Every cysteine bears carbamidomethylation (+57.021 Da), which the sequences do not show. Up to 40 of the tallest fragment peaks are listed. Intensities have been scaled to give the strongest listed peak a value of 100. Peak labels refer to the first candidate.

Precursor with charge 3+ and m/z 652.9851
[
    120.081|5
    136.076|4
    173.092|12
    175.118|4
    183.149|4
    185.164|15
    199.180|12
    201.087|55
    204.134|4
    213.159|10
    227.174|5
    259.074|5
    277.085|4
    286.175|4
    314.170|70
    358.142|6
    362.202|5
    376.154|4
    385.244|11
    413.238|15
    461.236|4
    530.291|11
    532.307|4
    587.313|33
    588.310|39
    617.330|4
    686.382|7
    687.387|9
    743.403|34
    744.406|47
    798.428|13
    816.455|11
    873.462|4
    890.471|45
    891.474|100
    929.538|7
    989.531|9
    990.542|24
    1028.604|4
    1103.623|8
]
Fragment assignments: y1+ 175.118, y7+ 798.428, b2+ 213.159, b5+ 587.313, a2+ 185.164, Y immonium 136.076
Best match: VINYPEQDEAPLPGQMR 0.90
Monoisotopic mass: 1955.9411 Da; Precursor mass error: -3.9 ppm; Bond coverage: 4 of 16; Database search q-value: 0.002; Measured neutral mass: 1955.933 Da; Order taken from the database: V1-I2, N3-P5, E6-A10, P11-M16
Probably co-isolated: AELVFGVGPAGTGK, charge 2, m/z 651.86; its peaks: b2+ 201.087, y2+ 204.134, b3+ 314.170, y4+ 362.202, b4+ 413.238, y6+ 530.291, b6+ 617.330, y8+ 686.382, y9+ 743.403, y10+ 890.471

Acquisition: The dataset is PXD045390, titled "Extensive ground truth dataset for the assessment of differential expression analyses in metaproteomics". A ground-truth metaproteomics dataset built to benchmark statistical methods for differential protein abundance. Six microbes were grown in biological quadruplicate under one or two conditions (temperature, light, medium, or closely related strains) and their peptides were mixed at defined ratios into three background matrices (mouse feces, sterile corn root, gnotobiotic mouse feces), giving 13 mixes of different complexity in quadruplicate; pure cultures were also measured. Proteins were cut into peptides with trypsin. Instrument and fragmentation method: Orbitrap Exploris 480, HCD.